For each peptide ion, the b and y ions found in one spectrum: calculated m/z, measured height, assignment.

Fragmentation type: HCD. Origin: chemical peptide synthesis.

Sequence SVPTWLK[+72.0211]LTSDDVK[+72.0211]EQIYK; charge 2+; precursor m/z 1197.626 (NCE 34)
147.113|17 = y1
187.108|11 = b2
284.160|4 = b3
310.176|48 = y2
423.260|12 = y3
551.319|37 = y4
680.361|54 = y5
880.477|48 = y6
979.546|29 = y7
1094.573|20 = y8
1209.600|23 = y9
1296.632|53 = y10
1397.679|100 = y11
1510.764|85 = y12
1710.880|51 = y13
1823.964|19 = y14

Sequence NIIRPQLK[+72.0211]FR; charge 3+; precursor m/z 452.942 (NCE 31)
161.597|1 = y2^2+
175.119|59 = y1
228.134|8 = b2
249.163|1 = b4^2+
261.655|1 = y3^2+
297.690|1 = b5^2+
318.197|2 = y4^2+
322.187|8 = y2
341.218|1 = b3
361.719|1 = b6^2+
418.261|5 = b7^2+
430.753|7 = y6^2+
497.319|1 = b4
508.804|24 = y7^2+
518.319|1 = b8^2+
522.303|9 = y3
565.346|100 = y8^2+
621.888|4 = y9^2+
635.388|4 = y4
763.446|1 = y5
835.515|1 = b7
860.499|10 = y6

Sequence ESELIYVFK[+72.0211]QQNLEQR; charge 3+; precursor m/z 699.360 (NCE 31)
175.119|100 = y1
217.082|15 = b2
303.178|19 = y2
346.124|16 = b3
394.206|4 = y6^2+
459.209|28 = b4
545.304|25 = y4
558.294|23 = y8^2+
572.293|20 = b5
631.828|9 = y9^2+
659.347|19 = y5
719.367|16 = b11^2+
787.406|25 = y6
834.424|8 = b7
915.464|54 = y7
981.493|1 = b8
1115.580|25 = y8
1181.609|3 = b9
1262.649|4 = y9

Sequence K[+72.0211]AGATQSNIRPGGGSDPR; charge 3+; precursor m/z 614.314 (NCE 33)
175.119|7 = y1
272.172|100 = y2
315.166|1 = b6^2+
329.182|11 = b3
400.219|3 = b4
501.267|1 = b5
563.292|1 = y11^2+
606.808|1 = y12^2+
629.325|1 = b6
670.837|1 = y13^2+
721.361|1 = y14^2+
742.348|1 = y8
785.384|8 = b16^2+
785.390|8 = y16^2+
820.909|4 = y17^2+
1099.585|2 = b10

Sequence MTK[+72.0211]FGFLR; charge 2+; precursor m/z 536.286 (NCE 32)
175.119|36 = y1
233.095|15 = b2
288.203|10 = y2
319.154|3 = b5^2+
420.242|12 = y6^2+
433.212|11 = b3
435.271|6 = y3
449.231|4 = b7^2+
470.766|19 = y7^2+
492.293|57 = y4
580.280|1 = b4
639.361|100 = y5
839.477|53 = y6
940.525|46 = y7

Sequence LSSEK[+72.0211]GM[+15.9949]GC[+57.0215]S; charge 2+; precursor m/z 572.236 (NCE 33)
106.050|33 = y1
201.123|100 = b2
288.155|7 = b3
309.161|4 = b5^2+
323.102|71 = y3
337.671|12 = b6^2+
411.189|27 = b7^2+
417.198|42 = b4
439.700|12 = b8^2+
527.159|20 = y5
617.314|31 = b5
674.336|46 = b6
821.371|14 = b7
878.392|16 = b8

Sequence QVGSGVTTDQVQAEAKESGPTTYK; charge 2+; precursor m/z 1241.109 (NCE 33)
147.113|2 = y1
228.134|4 = b2
429.209|3 = b5
528.278|4 = b6
1081.552|2 = y10
1200.585|89 = b12
1271.623|100 = b13
1728.840|14 = b17
1815.872|14 = b18